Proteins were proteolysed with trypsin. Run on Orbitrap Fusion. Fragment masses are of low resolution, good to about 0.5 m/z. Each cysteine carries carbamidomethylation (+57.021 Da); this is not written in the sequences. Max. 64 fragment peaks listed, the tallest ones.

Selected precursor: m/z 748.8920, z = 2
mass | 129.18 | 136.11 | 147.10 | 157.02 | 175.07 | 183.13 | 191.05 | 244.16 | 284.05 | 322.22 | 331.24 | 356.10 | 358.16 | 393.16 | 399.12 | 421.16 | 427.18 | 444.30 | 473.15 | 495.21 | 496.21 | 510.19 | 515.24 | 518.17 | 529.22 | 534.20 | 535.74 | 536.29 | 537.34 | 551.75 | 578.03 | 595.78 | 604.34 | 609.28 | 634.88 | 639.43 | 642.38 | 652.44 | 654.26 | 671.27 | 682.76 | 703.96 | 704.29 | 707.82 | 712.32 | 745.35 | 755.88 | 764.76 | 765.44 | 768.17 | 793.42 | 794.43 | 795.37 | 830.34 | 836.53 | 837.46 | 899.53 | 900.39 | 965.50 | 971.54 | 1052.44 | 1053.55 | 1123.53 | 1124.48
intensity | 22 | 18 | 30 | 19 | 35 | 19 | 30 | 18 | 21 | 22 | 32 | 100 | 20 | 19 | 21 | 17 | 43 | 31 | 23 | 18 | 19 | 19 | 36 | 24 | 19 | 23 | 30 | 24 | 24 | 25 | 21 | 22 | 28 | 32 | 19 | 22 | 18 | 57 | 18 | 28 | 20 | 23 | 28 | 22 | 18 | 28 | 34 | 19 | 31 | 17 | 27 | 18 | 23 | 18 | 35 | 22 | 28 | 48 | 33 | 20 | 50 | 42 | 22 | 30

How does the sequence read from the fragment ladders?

The precursor has m/z 748.8920 and charge 2+, which gives a neutral mass of 1495.769 Da.

Reading the y ions from the C-terminus, with water plus a proton (19.018) as the start:
y1 147.10: +128.08 = K/Q
y3 331.24: +184.14 = possibly A + L/I, or P + S (order not shown)
y4 444.30: +113.06 = L/I
y5 515.24: +70.94 = A
y6 652.44: +137.20 = H
y7 765.44: +113.00 = L/I
y8 836.53: +71.09 = A
y9 965.50: +128.97 = E
y10 1052.44: +86.94 = S
y11 1123.53: +71.09 = A
How far from the last y ion to MH+? 373.25 = a stretch that the mass alone does not identify

What the steps support is <gap 373.25>ASEALHAL<gap 184.14>(K/Q); they leave the rest open. L is written for L/I.

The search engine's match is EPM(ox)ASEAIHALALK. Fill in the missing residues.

EPM(ox) weighs 373.131, for the gap of 373.25.
AL weighs 184.121, for the gap of 184.14.
Calculated mass 1495.770 Da; observed 1495.769 Da.

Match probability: 0.99
Labelled peaks:
* 147.10 = y1
* 331.24 = y3
* 444.30 = y4
* 515.24 = y5
* 652.44 = y6
* 765.44 = y7
* 836.53 = y8
* 965.50 = y9
* 1052.44 = y10
* 1123.53 = y11
* 129.18 = y1-H2O
* 356.10 = b3-H2O
* 427.18 = b4-H2O
* 704.29 = a7
* 837.46 = y8 isotope